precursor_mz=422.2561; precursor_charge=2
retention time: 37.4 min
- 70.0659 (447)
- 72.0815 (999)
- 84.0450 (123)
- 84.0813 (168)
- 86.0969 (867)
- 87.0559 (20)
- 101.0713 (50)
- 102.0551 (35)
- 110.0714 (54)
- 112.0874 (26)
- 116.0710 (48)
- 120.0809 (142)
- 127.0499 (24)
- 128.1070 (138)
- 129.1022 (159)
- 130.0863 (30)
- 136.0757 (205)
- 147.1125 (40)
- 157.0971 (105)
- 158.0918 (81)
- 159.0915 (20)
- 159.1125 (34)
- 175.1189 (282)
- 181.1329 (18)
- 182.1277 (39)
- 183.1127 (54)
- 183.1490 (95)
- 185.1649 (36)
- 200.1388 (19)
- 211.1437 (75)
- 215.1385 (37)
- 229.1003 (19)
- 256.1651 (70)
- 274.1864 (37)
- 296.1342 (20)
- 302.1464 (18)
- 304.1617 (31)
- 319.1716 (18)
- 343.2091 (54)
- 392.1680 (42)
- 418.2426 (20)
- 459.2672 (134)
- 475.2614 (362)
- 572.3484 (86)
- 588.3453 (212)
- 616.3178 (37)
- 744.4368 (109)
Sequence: VGVIGVGSR
Conf.: 99%
Close rivals: nothing close
Molecular formula: C36H66N12O11
Precursor mass error: +0.3 ppm
Intensity explained: 58%
Bond coverage: 7 of 8
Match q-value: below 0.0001
Measured neutral mass: 842.498 Da
Fragment matches:
72.08 → immonium V
86.10 → immonium L/I
112.09 → immonium R-NH3
129.10 → a2
157.10 → b2
158.09 → y1-NH3
175.12 → y1
256.17 → b3
302.15 → y3-NH3
319.17 → y3
418.24 → y4
475.26 → y5
588.35 → y6
744.44 → y8

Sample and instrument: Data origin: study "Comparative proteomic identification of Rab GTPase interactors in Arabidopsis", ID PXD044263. The biological material was derived from Arabidopsis thaliana. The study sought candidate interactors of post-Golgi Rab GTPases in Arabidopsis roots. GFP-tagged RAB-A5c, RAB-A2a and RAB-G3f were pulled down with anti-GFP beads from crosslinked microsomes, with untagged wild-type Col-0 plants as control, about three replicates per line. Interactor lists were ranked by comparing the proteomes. The sample: strain: Col-0; material: roots; treatment: naphthyl acetic acid; dose: 5 µM; time: 3 days after treatment (17 days growth); medium: 0.3x Murashige and Skoog, 1% sucrose, liquid; extract: anti-GFP co-immunoprecipitation of crosslinked microsomes. Digestion: trypsin. The data come from Q Exactive.